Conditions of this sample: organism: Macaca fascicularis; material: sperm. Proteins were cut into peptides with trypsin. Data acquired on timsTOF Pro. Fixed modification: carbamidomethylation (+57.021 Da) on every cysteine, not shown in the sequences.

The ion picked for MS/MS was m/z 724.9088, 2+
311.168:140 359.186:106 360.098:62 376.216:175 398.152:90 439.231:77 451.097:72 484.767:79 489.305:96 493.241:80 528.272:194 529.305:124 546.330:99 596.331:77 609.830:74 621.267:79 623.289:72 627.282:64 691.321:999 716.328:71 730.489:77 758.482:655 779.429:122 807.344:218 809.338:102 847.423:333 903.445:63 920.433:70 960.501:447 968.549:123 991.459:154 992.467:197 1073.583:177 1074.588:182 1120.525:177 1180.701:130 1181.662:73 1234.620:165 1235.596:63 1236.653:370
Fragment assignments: b3 = 376.216; y3 = 398.152; b4 = 489.305; int YLLR = 546.330; y10-H2O++ = 609.830; y6 = 691.321; a6 = 730.489; b6 = 758.482; y7 = 847.423; y8 = 960.501; y9 = 1073.583; y9 isotope = 1074.588; b10 = 1180.701; y10 = 1236.653
Best candidate: LVYLLRPPVESY 99%
Modifications: none; Formula: C70H109N15O18; Precursor mass error: -3.1 ppm; Intensity explained: 58%; Bond coverage: 7 of 11; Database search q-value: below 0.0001